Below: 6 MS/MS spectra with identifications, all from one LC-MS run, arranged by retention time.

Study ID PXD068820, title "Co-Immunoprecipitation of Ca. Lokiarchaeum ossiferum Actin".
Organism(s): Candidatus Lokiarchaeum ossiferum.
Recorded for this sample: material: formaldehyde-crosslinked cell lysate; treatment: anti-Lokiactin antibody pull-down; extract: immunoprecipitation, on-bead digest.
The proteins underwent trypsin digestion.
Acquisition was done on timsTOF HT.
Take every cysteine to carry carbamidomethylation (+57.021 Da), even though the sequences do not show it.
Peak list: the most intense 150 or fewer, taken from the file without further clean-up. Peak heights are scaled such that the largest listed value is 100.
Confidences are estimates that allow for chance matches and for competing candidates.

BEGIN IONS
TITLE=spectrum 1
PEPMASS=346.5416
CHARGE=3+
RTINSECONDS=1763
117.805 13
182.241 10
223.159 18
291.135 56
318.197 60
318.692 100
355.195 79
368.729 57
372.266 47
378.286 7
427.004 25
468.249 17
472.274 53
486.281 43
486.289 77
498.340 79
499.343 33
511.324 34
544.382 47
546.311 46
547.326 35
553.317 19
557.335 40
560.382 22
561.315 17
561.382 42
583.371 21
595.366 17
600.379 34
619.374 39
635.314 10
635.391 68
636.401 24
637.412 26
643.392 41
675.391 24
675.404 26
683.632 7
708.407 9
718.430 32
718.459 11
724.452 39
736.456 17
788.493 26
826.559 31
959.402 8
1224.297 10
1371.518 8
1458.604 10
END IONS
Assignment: TTVTHLIPR
Reliability: highly likely
Runners-up: none found
Mods: none | Molecular formula: C46H80N14O13 | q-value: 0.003 | Neutral mass: 1036.603 Da
Peak labels: 318.197 (y5++) | 368.729 (y6++) | 498.340 (y4) | 499.343 (y4 isotope) | 635.391 (y5) | 718.430 (y6-H2O) | 736.456 (y6)

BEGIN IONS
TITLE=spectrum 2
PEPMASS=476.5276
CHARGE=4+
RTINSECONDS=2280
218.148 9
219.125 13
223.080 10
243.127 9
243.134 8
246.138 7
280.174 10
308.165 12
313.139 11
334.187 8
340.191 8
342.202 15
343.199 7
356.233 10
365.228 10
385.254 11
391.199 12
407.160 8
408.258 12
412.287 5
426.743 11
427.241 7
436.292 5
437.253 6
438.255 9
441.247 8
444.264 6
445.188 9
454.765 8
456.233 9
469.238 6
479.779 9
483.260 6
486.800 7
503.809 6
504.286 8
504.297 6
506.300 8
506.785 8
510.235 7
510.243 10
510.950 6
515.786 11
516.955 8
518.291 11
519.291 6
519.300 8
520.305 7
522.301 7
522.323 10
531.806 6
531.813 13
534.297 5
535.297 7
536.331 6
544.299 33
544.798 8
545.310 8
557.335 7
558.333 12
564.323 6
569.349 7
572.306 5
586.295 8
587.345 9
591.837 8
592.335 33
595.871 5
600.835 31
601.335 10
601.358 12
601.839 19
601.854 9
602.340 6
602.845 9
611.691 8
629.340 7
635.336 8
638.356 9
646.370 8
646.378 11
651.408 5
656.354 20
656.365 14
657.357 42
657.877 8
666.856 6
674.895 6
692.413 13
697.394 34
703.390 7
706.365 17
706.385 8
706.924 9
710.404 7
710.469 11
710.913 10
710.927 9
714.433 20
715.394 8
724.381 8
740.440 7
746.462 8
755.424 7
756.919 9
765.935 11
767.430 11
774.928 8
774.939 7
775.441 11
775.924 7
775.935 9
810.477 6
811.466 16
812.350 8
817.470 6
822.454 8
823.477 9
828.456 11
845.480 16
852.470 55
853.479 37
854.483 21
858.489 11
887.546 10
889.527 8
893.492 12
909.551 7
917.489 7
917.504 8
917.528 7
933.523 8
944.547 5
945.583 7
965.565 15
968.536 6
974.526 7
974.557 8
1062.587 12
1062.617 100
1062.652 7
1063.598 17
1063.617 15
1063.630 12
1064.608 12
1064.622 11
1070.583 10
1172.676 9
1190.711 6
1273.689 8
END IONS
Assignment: AAVIEAGTKPLPVHGIMAK
Reliability: almost certain
Runners-up: none found
Mods: none | Molecular formula: C86H147N23O23S | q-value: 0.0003 | Neutral mass: 1902.081 Da
Peak labels: 218.148 (y2) | 334.187 (int. PVH) | 342.202 (int. VIE) | 426.743 (y8++) | 427.241 (y8++ isotope) | 436.292 (int. KPLP) | 444.264 (y4-H2O) | 516.955 (y15+++) | 519.300 (y5) | 531.813 (y10++) | 587.345 (y11-NH3++) | 635.336 (int. PVHGIM) | 646.378 (y12++) | 656.354 (y6) | 674.895 (y13++) | 710.404 (y14++) | 755.424 (y7) | 765.935 (y15-H2O++) | 774.928 (y15++) | 822.454 (y16-H2O++) | 823.477 (b9-H2O) | 852.470 (y8) | 853.479 (y8 isotope) | 854.483 (y8 2nd isotope) | 965.565 (y9) | 1062.617 (y10) | 1063.617 (y10 isotope) | 1064.622 (y10 2nd isotope) | 1190.711 (y11)

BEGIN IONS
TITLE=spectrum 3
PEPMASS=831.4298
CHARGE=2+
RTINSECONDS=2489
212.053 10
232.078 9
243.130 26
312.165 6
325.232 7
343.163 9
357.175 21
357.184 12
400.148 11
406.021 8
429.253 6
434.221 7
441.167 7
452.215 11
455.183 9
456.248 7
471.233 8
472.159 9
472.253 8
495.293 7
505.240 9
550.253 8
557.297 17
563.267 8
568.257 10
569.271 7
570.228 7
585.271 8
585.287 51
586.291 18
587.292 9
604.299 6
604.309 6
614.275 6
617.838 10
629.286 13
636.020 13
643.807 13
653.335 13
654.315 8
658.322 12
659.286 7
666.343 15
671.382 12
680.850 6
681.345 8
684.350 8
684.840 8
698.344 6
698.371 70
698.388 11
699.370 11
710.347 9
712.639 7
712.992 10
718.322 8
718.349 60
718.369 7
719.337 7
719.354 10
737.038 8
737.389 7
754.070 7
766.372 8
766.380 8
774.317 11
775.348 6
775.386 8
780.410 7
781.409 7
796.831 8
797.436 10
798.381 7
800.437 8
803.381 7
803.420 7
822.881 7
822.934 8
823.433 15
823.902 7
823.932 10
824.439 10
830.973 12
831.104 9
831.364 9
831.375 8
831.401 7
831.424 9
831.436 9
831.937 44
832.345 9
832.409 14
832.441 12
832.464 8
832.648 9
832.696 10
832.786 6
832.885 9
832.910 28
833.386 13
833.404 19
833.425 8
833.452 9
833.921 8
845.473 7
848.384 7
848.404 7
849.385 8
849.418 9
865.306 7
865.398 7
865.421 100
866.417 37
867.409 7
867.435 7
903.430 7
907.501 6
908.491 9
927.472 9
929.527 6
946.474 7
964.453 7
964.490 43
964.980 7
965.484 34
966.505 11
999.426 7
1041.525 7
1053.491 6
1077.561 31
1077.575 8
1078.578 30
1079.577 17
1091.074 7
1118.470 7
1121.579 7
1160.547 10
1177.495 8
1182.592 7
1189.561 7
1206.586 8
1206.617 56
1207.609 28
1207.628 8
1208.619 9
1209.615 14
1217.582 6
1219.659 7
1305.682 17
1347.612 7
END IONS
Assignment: IENVEIVFNNQSQK
Reliability: almost certain
Runners-up: none found
Mods: none | Molecular formula: C72H116N20O25 | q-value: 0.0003 | Neutral mass: 1660.845 Da
Peak labels: 243.130 (b2) | 343.163 (int. ENV) | 357.175 (b3) | 456.248 (b4) | 472.253 (y4-H2O) | 557.297 (a5) | 568.257 (b5-NH3) | 585.287 (b5) | 586.291 (b5 isotope) | 587.292 (b5 2nd isotope) | 604.309 (y5) | 653.335 (y11++) | 681.345 (b6-NH3) | 698.371 (b6) | 699.370 (b6 isotope) | 718.349 (y6) | 719.354 (y6 isotope) | 766.372 (y13-NH3++) | 780.410 (b7-NH3) | 797.436 (b7) | 848.384 (y7-NH3) | 865.421 (y7) | 866.417 (y7 isotope) | 927.472 (b8-NH3) | 946.474 (y8-H2O) | 964.490 (y8) | 1041.525 (b9-NH3) | 1077.575 (y9) | 1189.561 (y10-NH3) | 1206.617 (y10) | 1207.628 (y10 isotope) | 1305.682 (y11)

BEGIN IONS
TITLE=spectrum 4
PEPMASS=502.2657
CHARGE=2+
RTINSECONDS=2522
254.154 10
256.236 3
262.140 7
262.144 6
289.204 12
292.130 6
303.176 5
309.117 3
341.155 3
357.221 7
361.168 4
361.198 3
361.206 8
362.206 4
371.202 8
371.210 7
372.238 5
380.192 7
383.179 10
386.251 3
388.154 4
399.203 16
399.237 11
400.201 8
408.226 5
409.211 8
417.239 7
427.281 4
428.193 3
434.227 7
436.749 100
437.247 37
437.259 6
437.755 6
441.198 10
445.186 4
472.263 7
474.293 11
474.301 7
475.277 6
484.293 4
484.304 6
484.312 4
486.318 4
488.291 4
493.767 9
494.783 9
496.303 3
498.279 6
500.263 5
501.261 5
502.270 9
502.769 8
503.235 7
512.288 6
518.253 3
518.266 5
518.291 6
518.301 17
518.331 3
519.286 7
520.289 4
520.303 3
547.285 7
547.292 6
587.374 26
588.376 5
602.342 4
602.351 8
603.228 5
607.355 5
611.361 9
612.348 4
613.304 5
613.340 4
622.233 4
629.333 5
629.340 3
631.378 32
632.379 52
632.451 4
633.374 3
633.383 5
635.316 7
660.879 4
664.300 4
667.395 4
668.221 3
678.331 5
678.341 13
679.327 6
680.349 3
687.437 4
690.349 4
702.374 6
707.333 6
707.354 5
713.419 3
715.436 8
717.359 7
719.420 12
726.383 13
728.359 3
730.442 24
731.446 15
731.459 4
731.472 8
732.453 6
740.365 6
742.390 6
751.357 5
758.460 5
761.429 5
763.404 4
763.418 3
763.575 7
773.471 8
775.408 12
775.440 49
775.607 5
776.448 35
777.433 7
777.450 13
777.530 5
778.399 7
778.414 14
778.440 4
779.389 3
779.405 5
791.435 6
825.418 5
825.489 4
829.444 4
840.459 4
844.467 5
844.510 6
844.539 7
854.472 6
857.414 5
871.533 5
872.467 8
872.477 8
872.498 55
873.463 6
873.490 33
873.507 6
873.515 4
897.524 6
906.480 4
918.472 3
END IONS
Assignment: MPGMLIVDK
Reliability: almost certain
Runners-up: none found
Mods: none | Molecular formula: C44H78N10O12S2 | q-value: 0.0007 | Neutral mass: 1002.517 Da
Peak labels: 262.140 (y2) | 361.206 (y3) | 362.206 (y3 isotope) | 399.203 (int. PGML) | 436.749 (y8++) | 437.247 (y8++ isotope) | 474.293 (y4) | 502.270 (p++) | 502.769 (p++ isotope) | 512.288 (int. PGMLI) | 587.374 (y5) | 588.376 (y5 isotope) | 611.361 (int. PGMLIV) | 742.390 (b7) | 775.440 (y7) | 776.448 (y7 isotope) | 777.450 (y7 2nd isotope) | 854.472 (y8-H2O) | 857.414 (b8) | 872.498 (y8) | 873.507 (y8 isotope)

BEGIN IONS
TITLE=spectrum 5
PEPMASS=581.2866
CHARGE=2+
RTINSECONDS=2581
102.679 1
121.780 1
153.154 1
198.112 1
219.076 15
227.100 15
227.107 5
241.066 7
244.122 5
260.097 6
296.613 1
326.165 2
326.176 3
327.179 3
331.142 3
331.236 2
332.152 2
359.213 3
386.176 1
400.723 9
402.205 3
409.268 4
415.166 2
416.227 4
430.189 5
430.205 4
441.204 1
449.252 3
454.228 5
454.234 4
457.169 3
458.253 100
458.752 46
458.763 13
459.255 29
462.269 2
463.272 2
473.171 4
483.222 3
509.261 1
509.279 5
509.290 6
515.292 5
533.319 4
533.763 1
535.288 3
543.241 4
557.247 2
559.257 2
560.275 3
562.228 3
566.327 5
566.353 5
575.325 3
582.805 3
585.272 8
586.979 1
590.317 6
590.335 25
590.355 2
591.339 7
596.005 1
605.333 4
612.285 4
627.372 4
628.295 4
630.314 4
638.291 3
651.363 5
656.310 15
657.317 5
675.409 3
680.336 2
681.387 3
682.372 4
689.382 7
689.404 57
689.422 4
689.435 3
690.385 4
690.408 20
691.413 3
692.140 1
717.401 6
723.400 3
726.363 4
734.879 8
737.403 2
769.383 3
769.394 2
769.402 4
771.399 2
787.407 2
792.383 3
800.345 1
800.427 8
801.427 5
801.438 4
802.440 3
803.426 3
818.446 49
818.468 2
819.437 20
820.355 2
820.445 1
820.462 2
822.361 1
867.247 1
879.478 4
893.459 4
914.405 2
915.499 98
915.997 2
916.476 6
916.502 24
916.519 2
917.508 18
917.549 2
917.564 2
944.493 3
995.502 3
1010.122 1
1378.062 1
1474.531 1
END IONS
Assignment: DMPEVGAMALK
Reliability: almost certain
Runners-up: none found
Mods: none | Molecular formula: C49H84N12O16S2 | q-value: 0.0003 | Neutral mass: 1160.559 Da
Peak labels: 331.142 (int. GAMA) | 331.236 (y3) | 400.723 (y8-H2O++) | 449.252 (y9-H2O++) | 454.228 (int. PEVGA) | 458.253 (y9++) | 458.752 (y9++ isotope) | 459.255 (y9++ 2nd isotope) | 473.171 (b4) | 585.272 (int. PEVGAM) | 590.335 (y6) | 591.339 (y6 isotope) | 689.404 (y7) | 818.446 (y8) | 915.499 (y9) | 916.502 (y9 isotope) | 917.508 (y9 2nd isotope)

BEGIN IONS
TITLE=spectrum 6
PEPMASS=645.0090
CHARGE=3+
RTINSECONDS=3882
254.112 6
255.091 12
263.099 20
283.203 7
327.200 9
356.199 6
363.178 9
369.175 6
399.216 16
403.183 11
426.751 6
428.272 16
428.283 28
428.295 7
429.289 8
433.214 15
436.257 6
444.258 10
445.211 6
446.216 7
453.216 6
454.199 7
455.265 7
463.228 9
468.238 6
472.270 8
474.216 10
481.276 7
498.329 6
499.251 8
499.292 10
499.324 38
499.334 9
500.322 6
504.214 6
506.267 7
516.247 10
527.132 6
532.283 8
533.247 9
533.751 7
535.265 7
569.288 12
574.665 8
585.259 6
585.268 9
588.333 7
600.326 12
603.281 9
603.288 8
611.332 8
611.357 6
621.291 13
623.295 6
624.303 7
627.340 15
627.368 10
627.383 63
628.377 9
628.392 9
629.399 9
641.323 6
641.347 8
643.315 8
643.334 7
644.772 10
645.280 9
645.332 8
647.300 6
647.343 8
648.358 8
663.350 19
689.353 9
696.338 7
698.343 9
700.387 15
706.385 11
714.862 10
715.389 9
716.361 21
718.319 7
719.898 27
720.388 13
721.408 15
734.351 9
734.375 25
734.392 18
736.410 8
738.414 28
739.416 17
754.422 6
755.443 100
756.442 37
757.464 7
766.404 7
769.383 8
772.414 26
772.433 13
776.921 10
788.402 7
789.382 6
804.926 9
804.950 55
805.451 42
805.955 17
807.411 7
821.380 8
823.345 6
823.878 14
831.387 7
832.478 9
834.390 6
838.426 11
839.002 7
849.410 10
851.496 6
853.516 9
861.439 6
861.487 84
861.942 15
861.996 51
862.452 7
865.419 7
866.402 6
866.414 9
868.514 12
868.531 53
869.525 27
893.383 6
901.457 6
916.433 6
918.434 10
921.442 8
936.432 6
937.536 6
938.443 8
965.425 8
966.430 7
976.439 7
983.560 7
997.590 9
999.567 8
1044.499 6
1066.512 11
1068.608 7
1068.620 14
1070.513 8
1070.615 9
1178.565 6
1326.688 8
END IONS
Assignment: FDVTASLMAEIQQAPALK
Reliability: almost certain
Runners-up: none found
Mods: none | Molecular formula: C86H141N21O27S | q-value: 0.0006 | Neutral mass: 1932.005 Da
Peak labels: 263.099 (b2) | 428.283 (y4) | 429.289 (y4 isotope) | 445.211 (b4-H2O) | 463.228 (b4) | 499.251 (int. EIQQ) | 499.292 (y9++) | 499.324 (y5) | 516.247 (b5-H2O) | 600.326 (y11++) | 603.281 (b6-H2O) | 621.291 (b6) | 627.383 (y6) | 628.392 (y6 isotope) | 648.358 (y12-NH3++) | 700.387 (y13++) | 716.361 (b7-H2O) | 734.375 (b7) | 738.414 (y7-NH3) | 739.416 (y7-NH3 isotope) | 755.443 (y7) | 756.442 (y7 isotope) | 851.496 (y8-NH3) | 865.419 (b8) | 868.531 (y8) | 918.434 (b9-H2O) | 1068.608 (y10) | 1178.565 (b11)